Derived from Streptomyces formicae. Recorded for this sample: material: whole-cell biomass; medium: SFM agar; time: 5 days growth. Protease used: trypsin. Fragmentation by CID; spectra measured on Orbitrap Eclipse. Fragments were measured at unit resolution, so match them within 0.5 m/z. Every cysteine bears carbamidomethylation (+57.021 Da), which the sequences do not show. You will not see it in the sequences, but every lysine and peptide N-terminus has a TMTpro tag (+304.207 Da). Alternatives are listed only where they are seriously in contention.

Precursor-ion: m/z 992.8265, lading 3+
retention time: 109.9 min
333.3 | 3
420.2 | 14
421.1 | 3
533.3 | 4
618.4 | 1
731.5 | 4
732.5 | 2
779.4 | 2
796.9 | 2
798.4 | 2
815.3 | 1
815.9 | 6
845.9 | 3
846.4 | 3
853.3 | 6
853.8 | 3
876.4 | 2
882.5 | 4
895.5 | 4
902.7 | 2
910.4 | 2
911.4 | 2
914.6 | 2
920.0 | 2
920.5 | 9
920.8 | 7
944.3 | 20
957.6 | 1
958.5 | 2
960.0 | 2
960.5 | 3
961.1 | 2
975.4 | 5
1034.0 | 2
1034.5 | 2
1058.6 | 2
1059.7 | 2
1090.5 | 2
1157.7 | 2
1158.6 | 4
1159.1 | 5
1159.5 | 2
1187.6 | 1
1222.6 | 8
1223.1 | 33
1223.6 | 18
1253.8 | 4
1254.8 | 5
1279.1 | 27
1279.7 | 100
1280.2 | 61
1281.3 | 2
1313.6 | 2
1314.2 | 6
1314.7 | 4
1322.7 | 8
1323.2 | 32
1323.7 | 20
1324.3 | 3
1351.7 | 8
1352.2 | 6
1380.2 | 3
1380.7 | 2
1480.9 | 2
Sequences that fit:
- TEDEPDLTSGELVEVFLHGALSGGAE - 0.90
PTMs: only the fixed ones; Calculated monoisotopic mass: 2975.4572 Da; Precursor error: +0.1 ppm; Matched intensity: 16%; Cleavages seen: 8 of 25; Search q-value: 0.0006; From protein: Transcriptional regulator, TetR family (KY5_6250, A0A291QI83); Location: 195-220; Organism: Streptomyces formicae; Stretches of unproven order: T1-P5, D6-V13, E14-V15, F16-L17, G19-A20, G23-E26
Annotated peaks: y4 (333.3), y5 (420.2), y5 isotope (421.1), y6 (533.3), y9 (798.4), b13 2+ (845.9), b5 (876.4), b15 2+ (960.0), b18 2+ (1158.6), b20 2+ (1222.6), b21 2+ (1279.1), b22 2+ (1322.7)